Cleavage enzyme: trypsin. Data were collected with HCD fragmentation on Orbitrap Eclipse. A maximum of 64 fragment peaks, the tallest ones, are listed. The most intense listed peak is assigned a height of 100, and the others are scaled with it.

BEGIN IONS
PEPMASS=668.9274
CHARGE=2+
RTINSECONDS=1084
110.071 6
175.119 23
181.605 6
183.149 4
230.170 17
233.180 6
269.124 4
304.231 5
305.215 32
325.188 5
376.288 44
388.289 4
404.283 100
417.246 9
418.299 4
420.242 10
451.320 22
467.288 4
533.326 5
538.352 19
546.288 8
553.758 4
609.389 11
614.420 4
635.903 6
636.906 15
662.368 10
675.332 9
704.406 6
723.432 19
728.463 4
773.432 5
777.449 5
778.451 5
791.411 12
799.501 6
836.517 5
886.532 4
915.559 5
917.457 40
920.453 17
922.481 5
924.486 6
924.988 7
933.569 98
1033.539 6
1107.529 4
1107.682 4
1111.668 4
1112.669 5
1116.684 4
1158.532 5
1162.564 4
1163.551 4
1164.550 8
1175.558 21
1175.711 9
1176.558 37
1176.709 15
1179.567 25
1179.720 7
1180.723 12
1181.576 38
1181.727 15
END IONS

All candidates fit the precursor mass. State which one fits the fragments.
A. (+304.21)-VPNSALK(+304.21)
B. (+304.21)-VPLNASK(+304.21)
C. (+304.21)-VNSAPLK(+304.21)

B. Matched b and y ions per candidate: 7 for A, 12 for B and 6 for C.

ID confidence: near certain
Marked peaks: intact tag = 305.215, int(PLN) = 325.188, a1 = 376.288, b1 = 404.283, y1 = 451.320, y6++ = 467.288, y2 = 538.352, y3 = 609.389, b3 = 614.420, y4 = 723.432, b4 = 728.463, b5 = 799.501, y5 = 836.517, b6 = 886.532, y6-H2O = 915.559, y6 = 933.569